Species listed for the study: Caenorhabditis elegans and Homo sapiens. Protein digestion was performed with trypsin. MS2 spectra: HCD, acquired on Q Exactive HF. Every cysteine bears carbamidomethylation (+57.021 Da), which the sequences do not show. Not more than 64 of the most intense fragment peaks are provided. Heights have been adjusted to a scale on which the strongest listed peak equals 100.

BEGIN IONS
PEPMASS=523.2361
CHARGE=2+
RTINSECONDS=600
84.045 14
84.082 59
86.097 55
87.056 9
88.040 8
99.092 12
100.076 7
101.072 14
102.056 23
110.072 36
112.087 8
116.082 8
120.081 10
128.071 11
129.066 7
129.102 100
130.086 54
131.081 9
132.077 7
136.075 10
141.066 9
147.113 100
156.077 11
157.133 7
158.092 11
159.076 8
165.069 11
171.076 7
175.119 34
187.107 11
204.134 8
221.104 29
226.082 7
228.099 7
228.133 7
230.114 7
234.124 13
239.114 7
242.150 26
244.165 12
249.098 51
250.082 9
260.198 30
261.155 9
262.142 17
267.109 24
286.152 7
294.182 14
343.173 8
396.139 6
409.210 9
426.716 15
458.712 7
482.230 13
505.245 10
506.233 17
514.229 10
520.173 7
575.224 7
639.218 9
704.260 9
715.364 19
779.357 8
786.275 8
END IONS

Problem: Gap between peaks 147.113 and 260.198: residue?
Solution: They sit 113.085 apart, and that matches leucine or isoleucine (L/I) (residue mass 113.084).

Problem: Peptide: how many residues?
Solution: The peptide is 8 residues long.

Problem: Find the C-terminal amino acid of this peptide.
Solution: K = lysine.

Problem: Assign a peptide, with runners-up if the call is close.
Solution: EHM(+15.99)ENELK - high

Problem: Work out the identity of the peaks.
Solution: 84.045 (immonium E-H2O); 84.082 (immonium K-NH3); 86.097 (immonium L/I); 87.056 (immonium N); 102.056 (a1); 110.072 (immonium H); 129.102 (y1-H2O); 130.086 (y1-NH3); 147.113 (y1); 239.114 (a2); 249.098 (b2-H2O); 260.198 (y2); 267.109 (b2); 396.139 (b3-H2O); 426.716 (y7-CH4SO²⁺); 458.712 (y7²⁺); 514.229 (prec-H2O²⁺); 520.173 (int(M(+15.99)ENE)); 639.218 (b5-H2O); 715.364 (y6-CH4SO); 779.357 (y6); 786.275 (b6)

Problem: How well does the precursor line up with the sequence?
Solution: Theory gives m/z 523.2346; the error is then +2.9 ppm.

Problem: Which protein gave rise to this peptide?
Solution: Large ribosomal subunit protein mL37 (mrpl-37, O18199, Caenorhabditis elegans), residues 70 to 77.